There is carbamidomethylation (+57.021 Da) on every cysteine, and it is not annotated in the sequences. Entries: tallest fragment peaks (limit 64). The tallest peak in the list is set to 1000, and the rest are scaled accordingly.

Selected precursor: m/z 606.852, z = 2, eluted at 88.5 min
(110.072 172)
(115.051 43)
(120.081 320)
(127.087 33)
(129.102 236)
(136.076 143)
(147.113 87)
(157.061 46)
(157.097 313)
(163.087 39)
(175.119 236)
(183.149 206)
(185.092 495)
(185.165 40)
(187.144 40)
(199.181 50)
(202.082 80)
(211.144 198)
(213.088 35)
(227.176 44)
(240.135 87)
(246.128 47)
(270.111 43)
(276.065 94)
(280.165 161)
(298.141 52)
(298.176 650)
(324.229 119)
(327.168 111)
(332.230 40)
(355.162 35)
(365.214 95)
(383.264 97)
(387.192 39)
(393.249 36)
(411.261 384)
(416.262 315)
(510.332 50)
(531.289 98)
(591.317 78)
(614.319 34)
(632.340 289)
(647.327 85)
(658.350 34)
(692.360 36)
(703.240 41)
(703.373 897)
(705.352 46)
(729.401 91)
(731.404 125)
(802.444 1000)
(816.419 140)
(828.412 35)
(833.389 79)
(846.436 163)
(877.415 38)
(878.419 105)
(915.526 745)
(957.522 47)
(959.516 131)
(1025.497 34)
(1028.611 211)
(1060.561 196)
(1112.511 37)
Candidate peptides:
  SPILVATDVAAR - 0.99
PTMs: none
Molecular formula: C53H93N15O17
Theoretical neutral mass: 1211.6874 Da
Intensity explained: 65%
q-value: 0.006
Stretches of unproven order: S1-P2, V9-A11
Marked peaks:
157.10 a2
175.12 y1
183.15 internal-PI-28
185.09 b2
199.18 internal-IL-28
211.14 internal-PI
227.18 internal-IL
280.17 b3-18
298.18 b3
324.23 internal-PIL
383.26 a4
393.25 b4-18
411.26 b4
416.26 y4
510.33 b5
531.29 y5
632.34 y6
703.37 y7
802.44 y8
915.53 y9
1028.61 y10

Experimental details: The enzyme used for digestion was trypsin. Spectra were acquired on Q Exactive.